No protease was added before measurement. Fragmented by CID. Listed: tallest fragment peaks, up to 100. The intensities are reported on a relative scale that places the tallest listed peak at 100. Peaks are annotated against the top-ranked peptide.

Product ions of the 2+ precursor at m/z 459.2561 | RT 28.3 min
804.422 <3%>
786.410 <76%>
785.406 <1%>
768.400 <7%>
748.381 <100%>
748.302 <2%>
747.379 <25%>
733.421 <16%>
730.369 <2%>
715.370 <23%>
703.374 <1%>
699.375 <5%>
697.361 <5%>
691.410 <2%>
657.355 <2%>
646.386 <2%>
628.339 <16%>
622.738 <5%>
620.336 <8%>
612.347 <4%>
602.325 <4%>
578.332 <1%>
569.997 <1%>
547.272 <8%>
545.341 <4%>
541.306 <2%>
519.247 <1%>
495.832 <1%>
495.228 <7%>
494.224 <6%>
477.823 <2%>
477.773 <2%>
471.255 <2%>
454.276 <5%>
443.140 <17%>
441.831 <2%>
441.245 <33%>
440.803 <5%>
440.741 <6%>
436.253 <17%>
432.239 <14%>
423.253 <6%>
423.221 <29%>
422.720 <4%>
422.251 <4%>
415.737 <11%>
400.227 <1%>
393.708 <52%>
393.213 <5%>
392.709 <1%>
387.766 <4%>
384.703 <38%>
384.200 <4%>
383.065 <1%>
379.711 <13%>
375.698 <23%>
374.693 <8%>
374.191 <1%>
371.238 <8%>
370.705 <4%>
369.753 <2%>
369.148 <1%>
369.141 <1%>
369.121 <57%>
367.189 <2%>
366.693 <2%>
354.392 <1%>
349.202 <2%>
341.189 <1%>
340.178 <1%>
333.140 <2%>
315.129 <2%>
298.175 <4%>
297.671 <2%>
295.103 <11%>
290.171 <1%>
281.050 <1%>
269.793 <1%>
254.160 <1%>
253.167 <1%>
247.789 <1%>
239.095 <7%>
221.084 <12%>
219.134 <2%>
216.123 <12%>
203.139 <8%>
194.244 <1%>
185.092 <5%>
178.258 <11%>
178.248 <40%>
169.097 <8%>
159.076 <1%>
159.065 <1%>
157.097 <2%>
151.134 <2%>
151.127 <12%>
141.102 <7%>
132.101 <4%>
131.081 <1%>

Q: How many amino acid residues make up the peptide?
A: 9 amino acid residues.

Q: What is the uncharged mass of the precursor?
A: (m/z − 1.00728) × 2 = 916.498 Da.

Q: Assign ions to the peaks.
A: y1 at 132.10, y2 at 203.14, y3 at 290.17, y6 at 620.34, y7 at 733.42, y8^2 at 415.74, b2 at 185.09, b3 at 298.18, b4 at 454.28, b5 at 541.31, b6 at 628.34, b7 at 715.37, b8 at 786.41, b8^2 at 393.71, y6-18 at 602.33, b7-18 at 697.36, b8-18 at 768.40, b8-18^2 at 384.70, a2 at 157.10, SSSA internal at 333.14

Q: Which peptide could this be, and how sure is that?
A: SPLRSSSAL
Probability correct: 99%
Looks chimeric with: LTRPGSSSL, charge 2, m/z 459.26; its peaks: y2 at 219.13, b3 at 371.24, y6 at 547.27, b6 at 612.35, b7 at 699.38, y7 at 703.37, y8 at 804.42